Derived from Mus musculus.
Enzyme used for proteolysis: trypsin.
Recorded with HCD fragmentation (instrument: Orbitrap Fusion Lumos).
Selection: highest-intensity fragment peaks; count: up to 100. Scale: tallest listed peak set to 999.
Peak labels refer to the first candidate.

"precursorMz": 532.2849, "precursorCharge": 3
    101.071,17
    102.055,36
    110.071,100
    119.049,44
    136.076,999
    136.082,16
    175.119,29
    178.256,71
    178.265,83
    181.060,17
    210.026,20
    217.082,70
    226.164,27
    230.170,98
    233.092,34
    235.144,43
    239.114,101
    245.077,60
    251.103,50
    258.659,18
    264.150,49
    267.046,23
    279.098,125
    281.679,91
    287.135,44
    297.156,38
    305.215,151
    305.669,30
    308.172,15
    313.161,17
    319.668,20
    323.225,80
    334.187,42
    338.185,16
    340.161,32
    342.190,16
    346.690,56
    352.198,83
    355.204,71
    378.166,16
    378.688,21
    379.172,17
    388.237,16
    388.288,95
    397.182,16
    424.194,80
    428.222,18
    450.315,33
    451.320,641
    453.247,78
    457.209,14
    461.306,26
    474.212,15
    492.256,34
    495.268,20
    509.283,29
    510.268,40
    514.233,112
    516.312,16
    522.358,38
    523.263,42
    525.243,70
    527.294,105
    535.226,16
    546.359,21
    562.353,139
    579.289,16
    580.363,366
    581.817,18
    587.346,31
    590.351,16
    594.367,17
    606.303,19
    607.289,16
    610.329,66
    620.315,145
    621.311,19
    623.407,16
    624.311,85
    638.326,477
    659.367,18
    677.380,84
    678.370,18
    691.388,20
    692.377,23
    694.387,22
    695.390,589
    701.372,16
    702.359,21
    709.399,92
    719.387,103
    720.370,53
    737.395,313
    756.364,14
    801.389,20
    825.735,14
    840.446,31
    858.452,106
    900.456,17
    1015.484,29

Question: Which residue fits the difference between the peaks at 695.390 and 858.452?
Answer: It works out to 163.062, which fits tyrosine (Y) (residue mass 163.063).

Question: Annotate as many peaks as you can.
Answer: y1 at 451.320, y1^2 at 226.164, y2 at 580.363, y3 at 695.390, y4 at 858.452, b3 at 352.198, b4 at 453.247, b5 at 510.268, b6 at 638.326, b6^2 at 319.668, b7 at 737.395, b8 at 900.456, b9 at 1015.484, y2-H2O at 562.353, y2-H2O^2 at 281.679, y3-H2O at 677.380, y3-NH3 at 678.370, y4-H2O at 840.446, b3-H2O at 334.187, b5-H2O at 492.256, b6-H2O at 620.315, b7-H2O at 719.387, b7-NH3 at 720.370, a6 at 610.329, a7 at 709.399, int(DE-CO) at 217.082, int(TH) at 239.114, int(DE) at 245.077, int(YD-CO) at 251.103, int(YD) at 279.098, int(TGQ) at 287.135, int(THT) at 340.161, int(VYD) at 378.166, int(THTG) at 397.182, int(HTGQ) at 424.194, immonium Q at 101.071, immonium E at 102.055, immonium H at 110.071, immonium Y at 136.076, cleaved tag at 305.215

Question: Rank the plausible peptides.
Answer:
1. ITHTGQVYDEK[+304.2071] [very strong]